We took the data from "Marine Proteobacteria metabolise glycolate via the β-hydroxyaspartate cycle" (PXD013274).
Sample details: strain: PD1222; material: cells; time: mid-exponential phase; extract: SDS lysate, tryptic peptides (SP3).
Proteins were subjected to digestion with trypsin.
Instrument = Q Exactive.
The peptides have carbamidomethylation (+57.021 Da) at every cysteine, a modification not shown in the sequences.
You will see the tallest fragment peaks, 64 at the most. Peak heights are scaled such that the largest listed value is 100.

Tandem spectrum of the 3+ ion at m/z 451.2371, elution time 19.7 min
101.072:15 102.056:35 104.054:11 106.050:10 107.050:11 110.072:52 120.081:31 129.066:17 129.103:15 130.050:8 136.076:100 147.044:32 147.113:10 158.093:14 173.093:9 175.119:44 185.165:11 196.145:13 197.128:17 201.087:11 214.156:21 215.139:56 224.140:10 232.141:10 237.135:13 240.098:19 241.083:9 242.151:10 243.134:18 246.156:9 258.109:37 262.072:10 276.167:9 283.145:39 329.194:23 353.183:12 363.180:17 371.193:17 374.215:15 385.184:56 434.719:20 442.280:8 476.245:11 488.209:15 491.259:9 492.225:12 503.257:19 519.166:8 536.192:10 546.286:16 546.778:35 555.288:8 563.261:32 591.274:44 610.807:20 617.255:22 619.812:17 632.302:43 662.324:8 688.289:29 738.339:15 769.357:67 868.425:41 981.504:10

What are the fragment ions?
175.119 (y1), 246.156 (y2), 374.215 (y3), 503.257 (y4), 632.302 (y5), 769.357 (y6), 385.184 (y6^2), 868.425 (y7), 434.719 (y7^2), 981.504 (y8), 491.259 (y8^2), 555.288 (y9^2), 619.812 (y10^2), 243.134 (b2), 371.193 (b3), 158.093 (y1-17), 546.286 (y9-18^2), 546.778 (y9-17^2), 610.807 (y10-18^2), 353.183 (b3-18), 215.139 (a2), 214.156 (internal QI-28), 237.135 (internal VH), 240.098 (internal EQ-18), 242.151 (internal QI), 258.109 (internal EQ), 101.072 (Q immonium), 102.056 (E immonium), 110.072 (H immonium)

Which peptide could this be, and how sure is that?
IEQIVHEEQAR (near certain, 99%)

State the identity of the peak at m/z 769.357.
You are looking at y6 at m/z 769.357, which corresponds to the last 6 residues (HEEQAR), charge 1+.

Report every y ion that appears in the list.
y1, y2, y3, y4, y5, y6, y7, y8, y9 and y10.

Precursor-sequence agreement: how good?
theoretical_mz=451.2370; error=+0.2 ppm.